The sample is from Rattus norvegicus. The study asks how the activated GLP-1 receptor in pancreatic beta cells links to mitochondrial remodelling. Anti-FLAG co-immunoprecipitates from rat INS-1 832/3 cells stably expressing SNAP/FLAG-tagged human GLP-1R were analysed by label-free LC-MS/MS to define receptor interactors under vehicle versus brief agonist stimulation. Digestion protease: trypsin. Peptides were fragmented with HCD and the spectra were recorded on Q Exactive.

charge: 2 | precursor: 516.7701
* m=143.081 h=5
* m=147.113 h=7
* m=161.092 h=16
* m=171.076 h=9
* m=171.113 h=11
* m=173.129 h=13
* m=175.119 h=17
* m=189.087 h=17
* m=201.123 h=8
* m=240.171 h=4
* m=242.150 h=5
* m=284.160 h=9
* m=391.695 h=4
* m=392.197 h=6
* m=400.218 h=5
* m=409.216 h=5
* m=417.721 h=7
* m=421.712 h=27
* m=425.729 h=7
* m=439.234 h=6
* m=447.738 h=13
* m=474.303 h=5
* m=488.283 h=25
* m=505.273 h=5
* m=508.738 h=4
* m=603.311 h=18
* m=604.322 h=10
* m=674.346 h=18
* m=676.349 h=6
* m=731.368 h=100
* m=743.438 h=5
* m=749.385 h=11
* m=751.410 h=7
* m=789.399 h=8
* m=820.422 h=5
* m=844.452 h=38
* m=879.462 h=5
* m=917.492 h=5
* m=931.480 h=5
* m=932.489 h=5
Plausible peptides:
1) TSLGADALER, secure, 99%
Mods: none
Molecular formula: C42H73N13O17
Calculated monoisotopic mass: 1031.5247 Da
Error: +0.9 ppm
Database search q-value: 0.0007
From protein: Protein mono-ADP-ribosyltransferase PARP12 (Parp12, A6IET7)
Residues: 33-42
Precursor neutral mass: 1031.526 Da
Annotated peaks:
731.368,y7+
844.452,y8+
488.283,y4+
674.346,y6+
603.311,y5+
189.087,b2+
175.119,y1+
161.092,a2+
173.129,SL-CO internal
171.113,LG internal
284.160,b3-H2O+
171.076,b2-H2O+
201.123,SL internal
400.218,y3-NH3+
242.150,LGA internal
932.489,y9+ isotope
931.480,y9+